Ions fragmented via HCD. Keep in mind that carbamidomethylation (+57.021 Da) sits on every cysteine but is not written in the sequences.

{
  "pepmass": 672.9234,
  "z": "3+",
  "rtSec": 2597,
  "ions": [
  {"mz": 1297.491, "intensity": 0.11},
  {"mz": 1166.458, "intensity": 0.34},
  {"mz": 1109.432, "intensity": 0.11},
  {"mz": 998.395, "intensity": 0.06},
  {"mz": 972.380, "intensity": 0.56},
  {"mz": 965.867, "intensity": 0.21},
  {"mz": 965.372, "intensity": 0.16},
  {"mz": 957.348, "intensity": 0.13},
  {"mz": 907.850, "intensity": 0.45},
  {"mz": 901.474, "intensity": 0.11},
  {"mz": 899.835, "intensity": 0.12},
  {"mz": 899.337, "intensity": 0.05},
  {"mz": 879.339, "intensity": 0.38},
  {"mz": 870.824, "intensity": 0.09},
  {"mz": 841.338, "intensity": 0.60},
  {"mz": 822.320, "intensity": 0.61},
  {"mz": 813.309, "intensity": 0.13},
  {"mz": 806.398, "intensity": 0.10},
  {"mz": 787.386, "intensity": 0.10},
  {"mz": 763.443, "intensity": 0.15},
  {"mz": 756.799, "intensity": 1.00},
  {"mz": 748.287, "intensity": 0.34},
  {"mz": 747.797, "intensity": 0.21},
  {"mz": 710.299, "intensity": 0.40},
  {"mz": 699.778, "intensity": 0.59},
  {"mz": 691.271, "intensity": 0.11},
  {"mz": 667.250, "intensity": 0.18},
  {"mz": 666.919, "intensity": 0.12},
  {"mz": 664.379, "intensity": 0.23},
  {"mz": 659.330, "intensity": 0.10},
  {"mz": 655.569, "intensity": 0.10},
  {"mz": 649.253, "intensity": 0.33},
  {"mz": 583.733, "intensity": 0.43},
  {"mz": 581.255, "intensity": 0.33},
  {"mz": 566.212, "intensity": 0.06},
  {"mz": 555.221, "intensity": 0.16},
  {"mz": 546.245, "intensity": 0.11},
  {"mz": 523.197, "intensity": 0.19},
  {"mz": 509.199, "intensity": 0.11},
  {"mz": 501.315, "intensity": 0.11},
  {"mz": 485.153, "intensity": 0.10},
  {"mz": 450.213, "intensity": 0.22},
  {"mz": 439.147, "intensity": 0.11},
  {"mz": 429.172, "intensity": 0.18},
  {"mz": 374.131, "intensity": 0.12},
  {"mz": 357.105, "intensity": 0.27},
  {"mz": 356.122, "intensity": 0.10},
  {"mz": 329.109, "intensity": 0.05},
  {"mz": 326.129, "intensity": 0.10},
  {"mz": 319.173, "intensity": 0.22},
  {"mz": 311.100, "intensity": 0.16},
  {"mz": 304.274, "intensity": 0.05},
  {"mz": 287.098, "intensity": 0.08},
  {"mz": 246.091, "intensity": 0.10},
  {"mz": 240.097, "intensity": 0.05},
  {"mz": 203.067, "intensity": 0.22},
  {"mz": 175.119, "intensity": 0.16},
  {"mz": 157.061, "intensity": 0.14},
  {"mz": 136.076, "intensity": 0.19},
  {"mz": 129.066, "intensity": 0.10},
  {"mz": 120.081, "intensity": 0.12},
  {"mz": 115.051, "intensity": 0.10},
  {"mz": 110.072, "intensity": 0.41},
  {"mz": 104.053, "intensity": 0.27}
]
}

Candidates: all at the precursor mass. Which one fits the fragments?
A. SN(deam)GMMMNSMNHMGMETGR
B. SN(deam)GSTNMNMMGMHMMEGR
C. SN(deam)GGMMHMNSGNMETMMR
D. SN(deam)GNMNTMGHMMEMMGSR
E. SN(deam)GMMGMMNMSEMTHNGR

D
Match counts for b and y ions: 6 for A, 5 for B, 5 for C, 22 for D and 6 for E.

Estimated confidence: high, 99%
Fragment assignments: y13++ (756.799), y14++ (822.320), y7 (841.338), y12++ (699.778), y8 (972.380), y16++ (907.850), y10++ (583.733), immonium H (110.072), y6 (710.299), y15++ (879.339), y10 (1166.458), y13-NH3++ (748.287), y11++ (649.253), y5 (581.255), b4-NH3 (357.105), immonium M (104.053), y3 (319.173), b2 (203.067), y4 (450.213), y13-H2O++ (747.797), y17++ iso1 (965.867), b10++ (523.197), prec-NH3+++ (667.250), y1 (175.119), y9++ (555.221), y17++ (965.372), y14-H2O++ (813.309), prec-H2O+++ (666.919), b4 (374.131), y11 (1297.491), y9 (1109.432), b4-H2O (356.122), int(NM) (246.091), int(MGH) (326.129), y15-NH3++ (870.824), int(N(deam)GN) (287.098), y16-NH3++ (899.337)